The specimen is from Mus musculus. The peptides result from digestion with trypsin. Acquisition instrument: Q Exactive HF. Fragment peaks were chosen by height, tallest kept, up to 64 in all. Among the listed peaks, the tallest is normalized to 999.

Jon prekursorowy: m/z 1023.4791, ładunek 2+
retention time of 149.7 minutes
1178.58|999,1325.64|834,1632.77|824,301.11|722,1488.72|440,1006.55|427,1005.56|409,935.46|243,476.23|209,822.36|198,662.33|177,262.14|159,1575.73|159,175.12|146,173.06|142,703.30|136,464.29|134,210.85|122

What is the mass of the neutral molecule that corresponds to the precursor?
With 1.00728 as the proton mass, (m/z − 1.00728) × 2 = 2044.944 Da.

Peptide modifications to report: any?
Affirmative: carbamidomethylation on C13.

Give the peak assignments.
173.06 = b2, 262.14 = y2, 301.11 = b3, 476.23 = y4, 662.33 = y6, 703.30 = b7-H2O, 822.36 = y7, 935.46 = y8, 1178.58 = y11, 1325.64 = y12, 1488.72 = y13, 1575.73 = y14, 1632.77 = y15

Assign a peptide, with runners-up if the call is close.
- GDQIGSYFGSVLC[Carbamidomethyl]SVDVDK (confidence 99%)

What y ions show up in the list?
y2, y4, y6, y7, y8, y11, y12, y13, y14 and y15.

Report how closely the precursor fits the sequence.
Since the calculated m/z is 1023.4779, the error works out to +1.2 ppm.